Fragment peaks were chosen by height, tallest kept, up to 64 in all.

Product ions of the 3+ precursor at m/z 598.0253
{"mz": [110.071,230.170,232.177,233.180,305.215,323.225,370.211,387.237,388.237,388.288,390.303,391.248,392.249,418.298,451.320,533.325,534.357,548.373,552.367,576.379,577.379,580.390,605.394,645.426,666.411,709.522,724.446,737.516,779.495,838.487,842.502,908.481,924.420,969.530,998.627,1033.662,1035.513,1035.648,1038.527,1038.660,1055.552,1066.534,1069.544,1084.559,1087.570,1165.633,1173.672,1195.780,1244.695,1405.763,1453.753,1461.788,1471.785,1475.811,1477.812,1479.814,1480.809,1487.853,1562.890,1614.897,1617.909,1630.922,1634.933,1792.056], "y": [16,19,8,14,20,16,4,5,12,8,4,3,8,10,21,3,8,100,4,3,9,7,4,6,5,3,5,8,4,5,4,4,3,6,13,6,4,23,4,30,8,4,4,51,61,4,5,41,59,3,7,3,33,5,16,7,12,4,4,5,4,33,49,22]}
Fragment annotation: 451.320 y1 +K(tmtpro) | 548.373 y2 +P | 908.481 y5 +NMD | 1055.552 y6 +F | 737.516 b1 +(tmtpro)-K(tmtpro) | 998.627 b3 +FN | 1244.695 b5 +MD | 1038.527 y6-NH3 | 709.522 a1 | 1792.056 precursor | 305.215 tag ion
Proposed peptide: (tmtpro)-K(tmtpro)FNMDPK(tmtpro)
Probability: 98%
Modified residues: a TMTpro tag on the N-terminus, a TMTpro tag on K1 and a TMTpro tag on K7; Elemental formula: C63[13C]21H137N13[15N]6O20S; Calculated mass: 1791.0535 Da; Precursor error: +0.3 ppm; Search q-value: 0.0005

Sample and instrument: Organism(s): Rattus norvegicus. Experimental condition: material: hippocampus; time: aged (70 weeks old at start); tmt mix: ethanol gavage and water gavage rats; fraction: 5. The protein sample was treated with trypsin for digestion. Mass spectrometer: Q Exactive HF.